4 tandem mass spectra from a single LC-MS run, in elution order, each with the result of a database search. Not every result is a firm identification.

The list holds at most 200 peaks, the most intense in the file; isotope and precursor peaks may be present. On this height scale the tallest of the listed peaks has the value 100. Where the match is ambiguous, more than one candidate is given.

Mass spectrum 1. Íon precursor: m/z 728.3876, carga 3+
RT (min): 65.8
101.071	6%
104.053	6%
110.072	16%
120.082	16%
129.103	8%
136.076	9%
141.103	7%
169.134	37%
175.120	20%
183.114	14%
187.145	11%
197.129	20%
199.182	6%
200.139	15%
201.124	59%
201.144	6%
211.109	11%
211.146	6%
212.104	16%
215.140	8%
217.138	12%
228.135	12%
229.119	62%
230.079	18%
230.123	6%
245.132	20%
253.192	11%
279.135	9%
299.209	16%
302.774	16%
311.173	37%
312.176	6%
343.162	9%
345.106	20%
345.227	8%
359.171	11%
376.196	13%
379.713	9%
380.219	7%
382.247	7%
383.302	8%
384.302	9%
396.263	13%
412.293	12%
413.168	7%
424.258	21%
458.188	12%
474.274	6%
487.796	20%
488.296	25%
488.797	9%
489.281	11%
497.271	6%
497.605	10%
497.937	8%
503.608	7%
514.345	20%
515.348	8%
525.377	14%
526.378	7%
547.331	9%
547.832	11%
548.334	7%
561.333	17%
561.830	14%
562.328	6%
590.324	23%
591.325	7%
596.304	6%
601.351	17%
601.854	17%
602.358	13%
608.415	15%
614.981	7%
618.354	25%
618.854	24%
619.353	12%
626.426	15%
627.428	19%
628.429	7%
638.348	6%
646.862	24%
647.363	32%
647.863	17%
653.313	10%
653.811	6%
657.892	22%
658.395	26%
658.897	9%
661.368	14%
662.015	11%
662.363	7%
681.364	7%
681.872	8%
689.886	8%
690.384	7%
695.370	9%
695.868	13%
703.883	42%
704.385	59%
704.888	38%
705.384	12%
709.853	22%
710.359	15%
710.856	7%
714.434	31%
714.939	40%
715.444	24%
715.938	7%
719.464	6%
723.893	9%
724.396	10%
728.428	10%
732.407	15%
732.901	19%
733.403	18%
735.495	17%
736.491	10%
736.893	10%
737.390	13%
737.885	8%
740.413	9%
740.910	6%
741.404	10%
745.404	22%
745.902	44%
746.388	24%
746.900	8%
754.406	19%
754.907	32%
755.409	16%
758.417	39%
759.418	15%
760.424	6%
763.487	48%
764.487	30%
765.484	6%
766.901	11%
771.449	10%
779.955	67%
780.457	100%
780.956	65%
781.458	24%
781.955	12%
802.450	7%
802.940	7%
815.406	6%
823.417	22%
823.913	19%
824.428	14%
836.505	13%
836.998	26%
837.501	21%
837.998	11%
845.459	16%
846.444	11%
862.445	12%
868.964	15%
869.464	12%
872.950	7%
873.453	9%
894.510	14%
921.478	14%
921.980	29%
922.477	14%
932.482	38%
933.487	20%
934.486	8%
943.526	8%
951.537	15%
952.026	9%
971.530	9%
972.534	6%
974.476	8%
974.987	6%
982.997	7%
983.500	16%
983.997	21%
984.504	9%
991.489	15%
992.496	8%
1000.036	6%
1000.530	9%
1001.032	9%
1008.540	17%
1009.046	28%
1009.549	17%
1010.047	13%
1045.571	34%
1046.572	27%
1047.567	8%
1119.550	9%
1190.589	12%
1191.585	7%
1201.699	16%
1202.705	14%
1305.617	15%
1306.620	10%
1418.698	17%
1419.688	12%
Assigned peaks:
- y1 +R, 175.12
- y3 +VA, 345.23
- y4 +E, 474.27
- y7 +EMK, 862.45
- y8 +E, 991.49
- y9 +Q, 1119.55
- y10 +A, 1190.59
- y11 +D, 1305.62
- y11++, 653.31
- y12 +L, 1418.70
- y12++, 709.85
- y14++ +NI, 823.42
- y15++ +V, 872.95
- y16++ +P, 921.48
- b2 +EV, 229.12
- b2-H2O, 211.11
- b15-H2O++, 846.44
- a2, 201.12
- immonium Q, 101.07
- immonium M, 104.05
- b2 isotope, 230.12
- y11++ isotope, 653.81
- y12++ isotope, 710.36
- y12++ 2nd isotope, 710.86
- y14++ isotope, 823.91
- y15++ isotope, 873.45
- y16++ isotope, 921.98
- y16++ 2nd isotope, 922.48
- y8 isotope, 992.50
- y10 isotope, 1191.59
- y11 isotope, 1306.62
Candidates: {"EVIPVNILDAQEEMKEVAR": "90%"}
Modified residues: none
Formula: C94H159N25O32S
Theoretical neutral mass: 2182.1304 Da
Intensity explained: 15%
Bond coverage: 13 of 18
Order not shown by the fragments: E1-V2, N6-I7, E13-K15, V17-A18

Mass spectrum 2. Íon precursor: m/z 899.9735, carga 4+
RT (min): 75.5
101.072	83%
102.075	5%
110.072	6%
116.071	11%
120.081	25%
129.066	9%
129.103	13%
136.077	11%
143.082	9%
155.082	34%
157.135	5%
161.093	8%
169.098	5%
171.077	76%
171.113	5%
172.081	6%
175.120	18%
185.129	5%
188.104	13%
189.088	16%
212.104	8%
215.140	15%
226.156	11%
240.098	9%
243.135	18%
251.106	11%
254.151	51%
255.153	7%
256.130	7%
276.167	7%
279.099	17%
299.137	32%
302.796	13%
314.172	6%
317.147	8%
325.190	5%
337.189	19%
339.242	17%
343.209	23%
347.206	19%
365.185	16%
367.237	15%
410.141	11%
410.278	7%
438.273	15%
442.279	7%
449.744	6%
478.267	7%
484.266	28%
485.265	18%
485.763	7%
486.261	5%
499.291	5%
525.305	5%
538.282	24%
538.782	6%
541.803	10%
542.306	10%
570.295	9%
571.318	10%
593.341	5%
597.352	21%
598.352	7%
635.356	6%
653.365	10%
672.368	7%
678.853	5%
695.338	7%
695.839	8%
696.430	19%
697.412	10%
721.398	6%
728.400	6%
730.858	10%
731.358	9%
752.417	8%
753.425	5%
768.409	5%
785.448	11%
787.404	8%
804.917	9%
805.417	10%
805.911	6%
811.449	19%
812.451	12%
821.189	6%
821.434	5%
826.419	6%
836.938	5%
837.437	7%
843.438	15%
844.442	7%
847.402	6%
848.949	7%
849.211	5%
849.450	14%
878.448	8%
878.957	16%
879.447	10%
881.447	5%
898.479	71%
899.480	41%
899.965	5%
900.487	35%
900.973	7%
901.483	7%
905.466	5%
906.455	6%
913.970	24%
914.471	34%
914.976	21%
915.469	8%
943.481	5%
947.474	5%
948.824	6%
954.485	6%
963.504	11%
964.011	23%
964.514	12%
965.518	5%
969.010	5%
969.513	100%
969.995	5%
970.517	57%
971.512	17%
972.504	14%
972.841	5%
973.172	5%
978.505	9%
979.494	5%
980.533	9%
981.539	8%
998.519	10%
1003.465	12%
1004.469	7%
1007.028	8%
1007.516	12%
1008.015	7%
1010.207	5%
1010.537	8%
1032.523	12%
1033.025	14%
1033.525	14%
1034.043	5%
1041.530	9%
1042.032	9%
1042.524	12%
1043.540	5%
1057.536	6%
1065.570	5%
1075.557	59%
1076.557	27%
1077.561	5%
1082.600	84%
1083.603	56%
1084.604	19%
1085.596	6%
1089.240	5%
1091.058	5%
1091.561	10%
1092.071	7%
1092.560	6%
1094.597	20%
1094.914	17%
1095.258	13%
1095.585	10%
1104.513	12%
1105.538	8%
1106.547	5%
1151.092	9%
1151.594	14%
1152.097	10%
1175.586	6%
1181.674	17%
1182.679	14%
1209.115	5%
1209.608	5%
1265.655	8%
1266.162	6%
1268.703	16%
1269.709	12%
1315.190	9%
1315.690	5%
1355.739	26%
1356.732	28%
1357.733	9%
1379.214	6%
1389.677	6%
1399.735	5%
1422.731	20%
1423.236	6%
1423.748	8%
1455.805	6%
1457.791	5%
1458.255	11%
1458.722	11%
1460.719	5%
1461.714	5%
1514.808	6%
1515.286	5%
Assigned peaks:
- y1 +R, 175.12
- y2 +T, 276.17
- y3 +A, 347.21
- y4 +H, 484.27
- y5 +I, 597.35
- y6 +V, 696.43
- y7 +D, 811.45
- y8++ +S, 449.74
- y10 +LA, 1082.60
- y10++, 541.80
- y12 +SV, 1268.70
- y13 +S, 1355.74
- y21++, 1151.09
- b2 +ST, 189.09
- b3 +Q, 317.15
- b6 +PGV, 570.30
- b10, 969.51
- b12 +VL, 1181.67
- y8-NH3, 881.45
- y10-NH3, 1065.57
- y19-H2O++, 1007.52
- b2-H2O, 171.08
- b3-H2O, 299.14
- b18-NH3++, 954.49
- a2, 161.09
- PGV internal, 254.15
- PGVI internal, 367.24
- PGVIA internal, 438.27
- PGVIAS internal, 525.31
- immonium Q, 101.07
- immonium H, 110.07
- immonium F, 120.08
- immonium Q isotope, 102.08
- b2-H2O isotope, 172.08
- PGV internal isotope, 255.15
- y4 isotope, 485.27
- y10++ isotope, 542.31
- y5 isotope, 598.35
- y7 isotope, 812.45
- b10 isotope, 970.52
- b10 2nd isotope, 971.51
- y19-H2O++ isotope, 1008.02
- y10 isotope, 1083.60
- y10 2nd isotope, 1084.60
- y21++ isotope, 1151.59
- y21++ 2nd isotope, 1152.10
- b12 isotope, 1182.68
- y12 isotope, 1269.71
- y13 isotope, 1356.73
- y13 2nd isotope, 1357.73
Candidates: {"STQPGVIASQVLDLRDDEFAVSSVLASDVIHATR": "60%", "STQPGVVASQVLDLRDEEFAVSSVLASDVIHATR": "30%"}
Different peptides fit this precursor.

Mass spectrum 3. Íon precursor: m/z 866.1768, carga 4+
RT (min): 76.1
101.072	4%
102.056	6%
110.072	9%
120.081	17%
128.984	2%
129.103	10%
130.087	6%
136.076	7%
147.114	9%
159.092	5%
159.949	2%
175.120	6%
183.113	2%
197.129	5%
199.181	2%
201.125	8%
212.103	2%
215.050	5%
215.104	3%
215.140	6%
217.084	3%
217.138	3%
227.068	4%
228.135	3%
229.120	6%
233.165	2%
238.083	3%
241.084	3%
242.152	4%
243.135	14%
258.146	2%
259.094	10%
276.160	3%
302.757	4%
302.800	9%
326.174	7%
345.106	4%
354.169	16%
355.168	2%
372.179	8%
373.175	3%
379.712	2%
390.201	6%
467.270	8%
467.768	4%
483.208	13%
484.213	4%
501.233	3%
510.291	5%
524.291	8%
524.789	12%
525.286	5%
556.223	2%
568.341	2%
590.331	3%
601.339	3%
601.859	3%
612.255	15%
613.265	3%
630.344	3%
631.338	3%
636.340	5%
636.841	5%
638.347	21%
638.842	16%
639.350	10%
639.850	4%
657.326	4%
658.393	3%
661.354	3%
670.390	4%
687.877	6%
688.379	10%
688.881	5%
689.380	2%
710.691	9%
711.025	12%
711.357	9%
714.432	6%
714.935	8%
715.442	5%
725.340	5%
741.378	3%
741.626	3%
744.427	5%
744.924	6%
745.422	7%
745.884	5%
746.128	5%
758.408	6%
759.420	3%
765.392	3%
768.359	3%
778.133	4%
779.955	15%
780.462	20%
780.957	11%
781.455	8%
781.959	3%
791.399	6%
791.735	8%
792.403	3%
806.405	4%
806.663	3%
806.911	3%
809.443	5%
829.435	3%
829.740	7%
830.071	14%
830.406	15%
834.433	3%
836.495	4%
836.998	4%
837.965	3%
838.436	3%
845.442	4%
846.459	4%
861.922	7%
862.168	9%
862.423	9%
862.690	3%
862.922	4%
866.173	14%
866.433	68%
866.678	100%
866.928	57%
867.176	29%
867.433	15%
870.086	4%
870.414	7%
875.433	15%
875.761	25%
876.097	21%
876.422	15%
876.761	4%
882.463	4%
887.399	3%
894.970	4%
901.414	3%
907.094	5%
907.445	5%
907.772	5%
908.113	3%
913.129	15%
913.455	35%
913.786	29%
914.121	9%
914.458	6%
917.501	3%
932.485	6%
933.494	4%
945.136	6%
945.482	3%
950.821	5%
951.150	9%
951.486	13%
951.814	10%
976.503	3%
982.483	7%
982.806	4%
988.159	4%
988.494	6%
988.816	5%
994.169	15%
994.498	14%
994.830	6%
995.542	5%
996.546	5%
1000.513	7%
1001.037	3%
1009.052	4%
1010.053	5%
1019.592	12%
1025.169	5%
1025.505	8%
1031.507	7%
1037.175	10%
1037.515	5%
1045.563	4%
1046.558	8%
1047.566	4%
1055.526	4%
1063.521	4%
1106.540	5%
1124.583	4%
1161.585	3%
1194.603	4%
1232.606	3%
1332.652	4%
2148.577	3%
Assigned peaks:
- y1 +K, 147.11
- y2 +E, 276.16
- y3 +N, 390.20
- y5 +LQ, 631.34
- y6 +I, 744.43
- y10++, 636.34
- y12++ +EE, 765.39
- y17+++, 710.69
- y19+++ +LE, 791.40
- y20+++ +D, 829.74
- y21+++ +H, 875.43
- y22+++ +L, 913.13
- y23+++ +I, 950.82
- b2 +(pyro)-QE, 241.08
- b3 +L, 354.17
- b4 +E, 483.21
- b5 +E, 612.26
- b6 +I, 725.34
- b7 +L, 838.44
- b11, 1332.65
- y1-H2O, 129.10
- y1-NH3, 130.09
- y2-H2O, 258.15
- y3-NH3, 373.18
- y4-NH3, 501.23
- a3, 326.17
- p-NH3++++, 861.92
- p++++, 866.17
- ELE internal, 372.18
- immonium Q, 101.07
- immonium E, 102.06
- immonium H, 110.07
- b4 isotope, 484.21
- y10++ isotope, 636.84
- y17+++ isotope, 711.03
- y17+++ 2nd isotope, 711.36
- y19+++ isotope, 791.74
- y20+++ isotope, 830.07
- y20+++ 2nd isotope, 830.41
- p-NH3++++ isotope, 862.17
- p-NH3++++ 2nd isotope, 862.42
- y21+++ isotope, 875.76
- y21+++ 2nd isotope, 876.10
- y23+++ isotope, 951.15
- y23+++ 2nd isotope, 951.49
- y23+++ 3rd isotope, 951.81
Candidates: {"(pyro)-QELEEILHDLESRVEEEEERNQILQNEK": "99%"}
Modified residues: cyclisation to pyroglutamate on the N-terminus
Formula: C145H233N41O57
Theoretical neutral mass: 3460.6594 Da
Intensity explained: 27%
Bond coverage: 16 of 27
Order not shown by the fragments: Q1-E2, L10-E11, S12-E16, E19-Q22, L24-Q25

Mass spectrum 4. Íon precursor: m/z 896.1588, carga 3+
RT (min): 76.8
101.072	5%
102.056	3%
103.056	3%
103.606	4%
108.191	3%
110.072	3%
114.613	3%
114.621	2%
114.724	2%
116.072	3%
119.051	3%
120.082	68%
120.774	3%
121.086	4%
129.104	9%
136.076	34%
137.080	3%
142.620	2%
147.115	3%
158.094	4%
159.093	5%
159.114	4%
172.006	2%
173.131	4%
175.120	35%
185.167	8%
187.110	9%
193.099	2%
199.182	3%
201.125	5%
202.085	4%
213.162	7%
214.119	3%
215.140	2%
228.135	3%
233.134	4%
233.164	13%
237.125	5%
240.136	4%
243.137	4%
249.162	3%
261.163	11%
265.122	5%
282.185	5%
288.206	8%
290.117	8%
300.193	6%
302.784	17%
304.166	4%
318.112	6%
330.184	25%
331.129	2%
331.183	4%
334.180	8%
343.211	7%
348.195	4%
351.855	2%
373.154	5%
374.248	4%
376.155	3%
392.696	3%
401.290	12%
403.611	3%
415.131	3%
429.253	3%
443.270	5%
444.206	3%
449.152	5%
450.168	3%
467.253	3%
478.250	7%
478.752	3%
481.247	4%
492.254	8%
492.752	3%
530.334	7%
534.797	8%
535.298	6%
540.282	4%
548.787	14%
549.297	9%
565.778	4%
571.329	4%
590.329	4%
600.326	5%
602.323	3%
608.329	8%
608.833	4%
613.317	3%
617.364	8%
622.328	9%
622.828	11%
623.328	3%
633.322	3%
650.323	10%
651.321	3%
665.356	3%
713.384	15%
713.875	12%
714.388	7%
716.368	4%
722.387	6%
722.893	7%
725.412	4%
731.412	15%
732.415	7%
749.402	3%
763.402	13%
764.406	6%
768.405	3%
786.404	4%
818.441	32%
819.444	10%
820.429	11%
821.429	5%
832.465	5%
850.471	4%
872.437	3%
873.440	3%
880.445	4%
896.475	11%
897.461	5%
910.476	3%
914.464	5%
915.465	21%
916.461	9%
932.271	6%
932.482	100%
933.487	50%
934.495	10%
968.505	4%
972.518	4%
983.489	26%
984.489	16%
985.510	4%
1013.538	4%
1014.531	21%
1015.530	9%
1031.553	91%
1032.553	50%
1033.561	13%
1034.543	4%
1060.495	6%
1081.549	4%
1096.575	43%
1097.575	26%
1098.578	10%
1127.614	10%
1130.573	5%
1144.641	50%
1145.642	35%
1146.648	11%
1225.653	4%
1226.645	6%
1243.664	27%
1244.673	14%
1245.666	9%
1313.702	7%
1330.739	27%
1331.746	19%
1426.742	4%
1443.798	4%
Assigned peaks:
- y1 +R, 175.12
- y2 +I, 288.21
- y3 +L, 401.29
- y4 +E, 530.33
- y5 +S, 617.36
- y6 +N, 731.41
- y7 +S, 818.44
- y8 +N, 932.48
- y9 +V, 1031.55
- y10 +L, 1144.64
- y12 +SV, 1330.74
- b2 +YT, 265.12
- b5 +EKQ, 650.32
- b6 +I, 763.40
- b7 +G, 820.43
- b8 +Y, 983.49
- b8++, 492.25
- b9 +L, 1096.58
- b9++, 548.79
- b10 +F, 1243.66
- b10++, 622.33
- b12++ +IS, 722.39
- y1-NH3, 158.09
- y8-H2O, 914.46
- y8-NH3, 915.47
- y9-H2O, 1013.54
- y9-NH3, 1014.53
- y10-NH3, 1127.61
- y12-NH3, 1313.70
- b3-H2O, 376.16
- b9-NH3++, 540.28
- b10-H2O, 1225.65
- b10-H2O++, 613.32
- b12-NH3, 1426.74
- b12-H2O++, 713.38
- b12-NH3++, 713.88
- a2, 237.13
- SV-CO internal, 159.11
- IS-CO internal, 173.13
- VL-CO internal, 185.17
- SV internal, 187.11
- IS internal, 201.13
- NS internal, 202.09
- VL internal, 213.16
- VN internal, 214.12
- EL-CO internal, 215.14
- LF-CO internal, 233.16
- EL internal, 243.14
- LF internal, 261.16
- ISV-H2O internal, 282.19
- ISV internal, 300.19
- FIS-H2O internal, 330.18
- NSE internal, 331.13
- IGY internal, 334.18
- FIS internal, 348.20
- LFI internal, 374.25
- GYLF internal, 481.25
- immonium Q, 101.07
- immonium E, 102.06
- immonium F, 120.08
- immonium Y, 136.08
- immonium F isotope, 121.09
- immonium Y isotope, 137.08
- b8++ isotope, 492.75
- b10++ isotope, 622.83
- b10++ 2nd isotope, 623.33
- b5 isotope, 651.32
- b12++ isotope, 722.89
- y6 isotope, 732.42
- b6 isotope, 764.41
- y7 isotope, 819.44
- b7 isotope, 821.43
- y8-NH3 isotope, 916.46
- y8 isotope, 933.49
- y8 2nd isotope, 934.50
- b8 isotope, 984.49
- y9-NH3 isotope, 1015.53
- y9 isotope, 1032.55
- y9 2nd isotope, 1033.56
- b9 isotope, 1097.58
- b9 2nd isotope, 1098.58
- y10 isotope, 1145.64
- y10 2nd isotope, 1146.65
- b10 isotope, 1244.67
- b10 2nd isotope, 1245.67
- y12 isotope, 1331.75
Candidates: {"YTEKQIGYLFISVLVNSNSELIR": "99%"}
Modified residues: none
Formula: C123H196N30O37
Theoretical neutral mass: 2685.4378 Da
Intensity explained: 79%
Bond coverage: 19 of 22
Order not shown by the fragments: Y1-T2, E3-Q5

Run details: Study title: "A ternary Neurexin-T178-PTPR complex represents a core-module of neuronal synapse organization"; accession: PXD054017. The study covers Mus musculus and Rattus norvegicus. Digestion of the proteins employed trypsin. The peptide ions were fragmented by HCD.